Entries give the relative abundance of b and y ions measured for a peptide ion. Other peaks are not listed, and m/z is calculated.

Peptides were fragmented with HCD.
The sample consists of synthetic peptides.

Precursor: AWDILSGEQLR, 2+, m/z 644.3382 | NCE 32
175.119 36% y1
258.124 39% b2
288.203 7% y2
373.151 98% b3
416.262 6% y3
486.235 18% b4
599.319 5% b5
602.326 42% y5
689.358 92% y6
802.442 100% y7
915.526 29% y8
1030.553 66% y9

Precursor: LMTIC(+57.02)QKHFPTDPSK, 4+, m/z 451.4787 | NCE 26
147.113 17% y1
234.145 8% y2
245.132 8% b2
322.666 16% y6++
331.198 100% y3
346.180 3% b3
396.200 3% y7++
446.225 8% y4
448.884 3% y11+++
486.578 12% y12+++
506.757 3% b8++
520.261 44% y13+++
547.272 4% y5
563.941 33% y14+++
592.807 8% y10++
644.325 50% y6
672.822 43% y11++
729.364 19% y12++
779.888 17% y13++
791.393 4% y7

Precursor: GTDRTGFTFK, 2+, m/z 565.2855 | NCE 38
147.113 100% y1
159.076 9% b2
294.181 50% y2
368.175 2% b7++
395.229 11% y3
418.698 6% b8++
428.737 6% y7++
430.204 18% b4
531.252 6% b5
542.297 1% y4
588.274 27% b6
599.319 4% y5
700.366 6% y6
735.342 69% b7
836.390 68% b8
856.468 2% y7
971.495 4% y8
983.458 14% b9